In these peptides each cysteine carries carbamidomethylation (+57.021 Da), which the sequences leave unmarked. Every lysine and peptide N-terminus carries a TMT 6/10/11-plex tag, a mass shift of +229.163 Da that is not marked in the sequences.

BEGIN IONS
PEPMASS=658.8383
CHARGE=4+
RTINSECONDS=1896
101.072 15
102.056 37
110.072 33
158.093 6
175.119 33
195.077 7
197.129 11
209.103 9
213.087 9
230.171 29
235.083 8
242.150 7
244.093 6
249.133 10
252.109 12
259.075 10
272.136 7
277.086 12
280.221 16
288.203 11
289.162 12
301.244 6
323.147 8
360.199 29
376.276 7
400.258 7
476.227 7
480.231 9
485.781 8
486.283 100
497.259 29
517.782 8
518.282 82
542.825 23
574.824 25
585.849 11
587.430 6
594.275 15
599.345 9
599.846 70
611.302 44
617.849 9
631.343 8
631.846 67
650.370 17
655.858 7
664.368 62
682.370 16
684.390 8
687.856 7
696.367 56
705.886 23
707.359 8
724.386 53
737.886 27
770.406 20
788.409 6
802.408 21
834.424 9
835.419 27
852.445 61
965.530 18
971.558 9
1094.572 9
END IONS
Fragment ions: 175.119 y1 +R, 289.162 y2 +N, 360.199 y3 +A, 497.259 y4 +H, 249.133 y4^2, 611.302 y5 +N, 724.386 y6 +L, 852.445 y7 +Q, 965.530 y8 +I, 1094.572 y9 +E, 587.430 b1 +K, 518.282 b5^2, 574.824 b6^2 +L, 631.846 b7^2 +N, 696.367 b8^2 +E, 158.093 y1-NH3, 272.136 y2-NH3, 480.231 y4-NH3, 594.275 y5-NH3, 707.359 y6-NH3, 835.419 y7-NH3, 971.558 b5-CH4SO, 687.856 b8-NH3^2, 209.103 internal-HA, 242.150 internal-IQ, 244.093 internal-NE, 252.109 internal-NH, 259.075 internal-M[Oxidation]E-H2O, 277.086 internal-M[Oxidation]E, 323.147 internal-NHA, 101.072 immonium Q, 102.056 immonium E, 110.072 immonium H, 230.171 whole tag
Interpretation: KM[Oxidation]EGDLNEM[Oxidation]EIQLNHANR
Probability: 0.99
Modified residues: oxidation on M2 and oxidation on M9; Elemental formula: C103[13C]8H184N30[15N]2O37S2; Calculated mass: 2631.3151 Da; Mass error: +3.4 ppm; Bonds covered: 14 of 17; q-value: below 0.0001; Residues the ladder does not order: M2-D5

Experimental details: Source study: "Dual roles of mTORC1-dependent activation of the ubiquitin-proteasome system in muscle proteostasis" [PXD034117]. Taxonomy: Mus musculus. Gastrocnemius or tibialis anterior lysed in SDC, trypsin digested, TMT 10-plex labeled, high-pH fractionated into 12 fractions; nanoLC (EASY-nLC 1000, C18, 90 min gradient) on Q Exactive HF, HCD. Recorded for this sample: material: skeletal muscle. enzyme=trypsin. What were the spectra measured on? Q Exactive HF.